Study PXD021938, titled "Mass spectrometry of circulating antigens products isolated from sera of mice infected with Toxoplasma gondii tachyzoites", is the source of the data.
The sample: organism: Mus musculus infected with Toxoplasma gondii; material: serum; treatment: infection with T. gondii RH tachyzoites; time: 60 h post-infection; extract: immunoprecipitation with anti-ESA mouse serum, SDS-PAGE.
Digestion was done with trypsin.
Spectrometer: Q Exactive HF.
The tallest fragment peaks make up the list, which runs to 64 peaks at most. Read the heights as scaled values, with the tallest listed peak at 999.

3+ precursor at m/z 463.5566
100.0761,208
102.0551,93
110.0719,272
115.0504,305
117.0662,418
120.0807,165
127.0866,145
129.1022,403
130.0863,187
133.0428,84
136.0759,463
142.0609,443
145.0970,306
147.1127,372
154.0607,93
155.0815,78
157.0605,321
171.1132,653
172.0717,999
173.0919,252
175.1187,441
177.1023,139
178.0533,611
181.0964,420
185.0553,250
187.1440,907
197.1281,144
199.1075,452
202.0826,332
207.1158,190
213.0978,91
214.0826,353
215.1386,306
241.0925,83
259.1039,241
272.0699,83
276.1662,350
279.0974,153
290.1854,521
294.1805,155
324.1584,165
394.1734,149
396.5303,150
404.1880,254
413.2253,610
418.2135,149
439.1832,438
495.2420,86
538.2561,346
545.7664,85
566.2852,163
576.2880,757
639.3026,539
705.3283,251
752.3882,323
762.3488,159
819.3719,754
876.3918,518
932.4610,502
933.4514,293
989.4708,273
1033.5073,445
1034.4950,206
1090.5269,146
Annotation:
- y1, 175.1187
- y2, 276.1662
- y3, 413.2253
- y3++, 207.1158
- y4, 576.2880
- y5, 762.3488
- y6, 876.3918
- y7, 989.4708
- y7++, 495.2420
- y8, 1090.5269
- y8++, 545.7664
- y9+++, 396.5303
- b2, 202.0826
- b2-NH3, 185.0553
- Imm-H, 110.0719
- Imm-Y, 136.0759
Match: SNPTLNE[Carbamidomethyl]YHTR 65%; alternatively [Carbamidomethyl]-SNPTLNEYHTR 5%
Too few site-determining ions to place the modification firmly.